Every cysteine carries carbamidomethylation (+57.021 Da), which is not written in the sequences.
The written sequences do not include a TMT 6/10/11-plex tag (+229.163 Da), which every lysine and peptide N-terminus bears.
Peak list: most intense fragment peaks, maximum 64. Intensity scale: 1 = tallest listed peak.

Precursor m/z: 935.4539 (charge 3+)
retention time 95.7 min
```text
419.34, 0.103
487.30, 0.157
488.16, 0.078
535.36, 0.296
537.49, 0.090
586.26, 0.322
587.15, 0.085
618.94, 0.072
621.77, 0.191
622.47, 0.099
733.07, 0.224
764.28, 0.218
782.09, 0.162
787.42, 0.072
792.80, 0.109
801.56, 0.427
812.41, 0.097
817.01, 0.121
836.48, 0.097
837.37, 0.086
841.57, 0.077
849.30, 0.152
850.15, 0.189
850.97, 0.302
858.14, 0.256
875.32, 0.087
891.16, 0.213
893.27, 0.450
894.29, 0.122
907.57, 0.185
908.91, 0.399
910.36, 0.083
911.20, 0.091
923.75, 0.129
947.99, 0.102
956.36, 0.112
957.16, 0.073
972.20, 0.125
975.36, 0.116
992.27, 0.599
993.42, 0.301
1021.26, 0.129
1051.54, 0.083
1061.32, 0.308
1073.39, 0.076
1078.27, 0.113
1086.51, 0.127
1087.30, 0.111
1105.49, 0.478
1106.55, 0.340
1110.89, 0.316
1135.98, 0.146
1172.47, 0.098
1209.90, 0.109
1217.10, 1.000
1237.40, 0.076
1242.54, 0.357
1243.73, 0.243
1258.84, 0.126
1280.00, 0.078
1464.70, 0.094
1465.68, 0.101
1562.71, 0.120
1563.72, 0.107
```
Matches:
  TSS[Phospho]VPEYVYNLHLVENDFVGGR (40%)
  T[Phospho]SSVPEYVYNLHLVENDFVGGR (30%)
  TS[Phospho]SVPEYVYNLHLVENDFVGGR (30%)
These differ only in where the modification sits.
Precursor neutral mass: 2803.340 Da
Fragment annotation for the leading candidate: y9 at 992.27, y10 at 1105.49, y8 at 893.27, b12-H3PO4^2 at 801.56, y11 at 1242.54, y10 M+1 at 1106.55, b4-H3PO4 at 586.26, y19^2 at 1110.89, y18^2 at 1061.32, y9 M+1 at 993.42, y5 at 535.36, b13-H3PO4^2 or y15-NH3^2 at 858.14, y11 M+1 at 1243.73, b11-H3PO4^2 at 733.07, y7 at 764.28, y11^2 at 621.77, b14-H3PO4^2 at 907.57, b11^2 at 782.09, b3-H3PO4 at 487.30, b17^2 at 1135.98, b15^2 at 1021.26, b17-H3PO4^2 at 1086.51, b19^2 at 1258.84, b15-H3PO4^2 at 972.20, y8 M+1 at 894.29, y14^2 at 817.01, b11 at 1562.71, y9-NH3 or b7-H3PO4 at 975.36, b16^2 at 1078.27, b14^2 at 956.36, b11 M+1 at 1563.72, b11-H3PO4 M+1 at 1465.68, b8 at 1172.47, b6-H3PO4 at 812.41, b11-H3PO4 at 1464.70, y8-H2O at 875.32, b4-H3PO4 M+1 at 587.15, b6 at 910.36, b12-H2O^2 at 841.57, y21^2 at 1237.40, b7 at 1073.39

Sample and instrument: Organism(s): Homo sapiens. Experimental condition: strain: HEK293T; material: cells; extract: phosphopeptide enrichment (Fe-NTA); fraction: 6. Cleaved with trypsin. Peptides were fragmented with CID and the spectra were recorded on Orbitrap Fusion Lumos. Fragment masses are of low resolution, good to about 0.5 m/z.